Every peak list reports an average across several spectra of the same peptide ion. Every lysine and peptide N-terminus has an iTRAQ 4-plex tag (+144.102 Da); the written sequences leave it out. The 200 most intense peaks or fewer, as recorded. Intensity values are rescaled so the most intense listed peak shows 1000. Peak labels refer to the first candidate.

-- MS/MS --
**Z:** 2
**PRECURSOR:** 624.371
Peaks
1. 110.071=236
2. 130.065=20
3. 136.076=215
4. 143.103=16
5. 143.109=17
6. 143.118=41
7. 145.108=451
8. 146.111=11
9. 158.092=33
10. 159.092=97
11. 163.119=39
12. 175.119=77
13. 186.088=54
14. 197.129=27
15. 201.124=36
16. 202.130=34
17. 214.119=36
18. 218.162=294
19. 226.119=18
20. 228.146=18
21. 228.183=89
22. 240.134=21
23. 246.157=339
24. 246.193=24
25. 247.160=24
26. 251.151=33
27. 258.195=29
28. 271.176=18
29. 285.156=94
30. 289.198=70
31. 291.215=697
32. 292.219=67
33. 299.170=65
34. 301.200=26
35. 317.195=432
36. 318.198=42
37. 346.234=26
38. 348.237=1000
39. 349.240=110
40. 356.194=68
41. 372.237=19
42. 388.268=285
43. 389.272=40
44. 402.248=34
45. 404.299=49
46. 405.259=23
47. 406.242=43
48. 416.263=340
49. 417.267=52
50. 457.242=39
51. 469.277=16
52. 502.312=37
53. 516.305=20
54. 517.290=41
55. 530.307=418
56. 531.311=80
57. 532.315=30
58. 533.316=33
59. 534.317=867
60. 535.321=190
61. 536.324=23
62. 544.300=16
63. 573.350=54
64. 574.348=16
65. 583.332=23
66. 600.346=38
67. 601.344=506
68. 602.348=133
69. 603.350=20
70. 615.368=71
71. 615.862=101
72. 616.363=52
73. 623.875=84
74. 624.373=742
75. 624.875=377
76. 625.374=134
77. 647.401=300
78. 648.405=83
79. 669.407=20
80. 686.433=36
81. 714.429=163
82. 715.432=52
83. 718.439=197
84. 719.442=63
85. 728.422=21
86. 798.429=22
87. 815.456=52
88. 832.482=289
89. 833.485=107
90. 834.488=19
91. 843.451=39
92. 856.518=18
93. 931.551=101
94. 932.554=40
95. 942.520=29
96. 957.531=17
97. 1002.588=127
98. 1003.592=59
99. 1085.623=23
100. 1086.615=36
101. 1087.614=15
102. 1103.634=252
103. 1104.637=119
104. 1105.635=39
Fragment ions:
| m/z | ion |
|---|---|
| 291.215 | y_1 +K |
| 348.237 | y_2 +G |
| 534.317 | y_3 +W |
| 647.401 | y_4 +L |
| 718.439 | y_5 +A |
| 832.482 | y_6 +N |
| 931.551 | y_7 +V |
| 1002.588 | y_8 +A |
| 246.157 | b_1 +T |
| 317.195 | b_2 +A |
| 416.263 | b_3 +V |
| 530.307 | b_4 +N |
| 601.344 | b_5 +A |
| 714.429 | b_6 +L |
| 957.531 | b_8 +WG |
| 516.305 | y_3-H2O |
| 517.290 | y_3-NH3 |
| 815.456 | y_6-NH3 |
| 583.332 | b_5-H2O |
| 218.162 | a_1 |
| 289.198 | a_2 |
| 388.268 | a_3 |
| 502.312 | a_4 |
| 573.350 | a_5 |
| 686.433 | a_6 |
| 615.368 | p-H2O(2+) |
| 615.862 | p-NH3(2+) |
| 624.373 | p(2+) |
| 158.092 | NA-CO internal |
| 186.088 | NA internal |
| 214.119 | VN internal |
| 285.156 | AVN internal |
| 299.170 | NAL internal |
| 356.194 | AVNA internal |
| 159.092 | imm(W) |
| 145.108 | cleaved tag |
| 146.111 | cleaved tag+i |
| 247.160 | b_1+i |
| 292.219 | y_1+i |
| 318.198 | b_2+i |
| 349.240 | y_2+i |
| 389.272 | a_3+i |
| 417.267 | b_3+i |
| 531.311 | b_4+i |
| 532.315 | b_4+2i |
| 535.321 | y_3+i |
| 536.324 | y_3+2i |
| 574.348 | a_5+i |
| 602.348 | b_5+i |
| 603.350 | b_5+2i |
| 616.363 | p-NH3(2+)+i |
| 624.875 | p(2+)+i |
| 625.374 | p(2+)+2i |
| 648.405 | y_4+i |
| 715.432 | b_6+i |
| 719.442 | y_5+i |
| 833.485 | y_6+i |
| 834.488 | y_6+2i |
| 932.554 | y_7+i |
| 1003.592 | y_8+i |
First choice: TAVNALWGK
Probability correct: 99%
Alternative assignments: none in contention
Modifications: only the fixed ones; Molecular formula: C52[13C]6H94N14[15N]2O14; Matched intensity: 83%; Cleavages seen: 8 of 8; Order not shown by the fragments: none

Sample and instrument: The sample under study is from Plasmodium falciparum. Precursor fragmentation: HCD.